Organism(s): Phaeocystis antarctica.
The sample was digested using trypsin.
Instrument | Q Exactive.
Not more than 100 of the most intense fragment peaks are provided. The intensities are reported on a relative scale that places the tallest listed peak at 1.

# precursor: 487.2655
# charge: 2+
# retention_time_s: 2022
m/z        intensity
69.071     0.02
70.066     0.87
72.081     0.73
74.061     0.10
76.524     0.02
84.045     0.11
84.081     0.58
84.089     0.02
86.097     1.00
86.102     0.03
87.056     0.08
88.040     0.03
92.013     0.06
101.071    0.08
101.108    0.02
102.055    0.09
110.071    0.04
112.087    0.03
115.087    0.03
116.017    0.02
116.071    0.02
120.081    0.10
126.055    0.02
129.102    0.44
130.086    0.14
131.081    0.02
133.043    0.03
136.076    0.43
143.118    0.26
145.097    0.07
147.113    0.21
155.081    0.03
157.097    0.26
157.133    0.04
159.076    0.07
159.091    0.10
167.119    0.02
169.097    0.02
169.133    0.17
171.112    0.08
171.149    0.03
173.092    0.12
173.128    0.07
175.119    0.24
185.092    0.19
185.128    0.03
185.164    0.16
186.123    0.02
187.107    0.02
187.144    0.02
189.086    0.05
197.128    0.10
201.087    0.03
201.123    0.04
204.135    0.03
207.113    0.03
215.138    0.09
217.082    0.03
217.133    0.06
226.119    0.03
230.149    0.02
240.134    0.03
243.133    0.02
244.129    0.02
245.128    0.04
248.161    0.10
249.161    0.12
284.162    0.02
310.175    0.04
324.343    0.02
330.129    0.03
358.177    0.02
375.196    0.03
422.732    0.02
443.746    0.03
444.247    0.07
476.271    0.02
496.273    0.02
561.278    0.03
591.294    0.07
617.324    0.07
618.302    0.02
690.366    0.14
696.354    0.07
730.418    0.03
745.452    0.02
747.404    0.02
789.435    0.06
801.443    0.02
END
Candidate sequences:
1. SPVVDDLTK | 99%
Mods: none; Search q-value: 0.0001; Precursor neutral mass: 972.516 Da; Order not fixed by the main ion series: D6-L7
Ion assignments:
70.066  imm P
72.081  imm V
74.061  imm T
84.081  imm K-NH3
86.097  imm L/I
88.040  imm D
101.108  imm K
129.102  y1-H2O
130.086  y1-NH3
147.113  y1
157.097  a2
169.133  internal PV-CO
185.092  b2
187.144  internal LT-CO
197.128  internal PV
215.138  internal LT
230.149  y2-H2O
248.161  y2
284.162  b3
330.129  internal VDD
443.746  y8^2+
476.271  y4
591.294  y5
690.366  y6
789.435  y7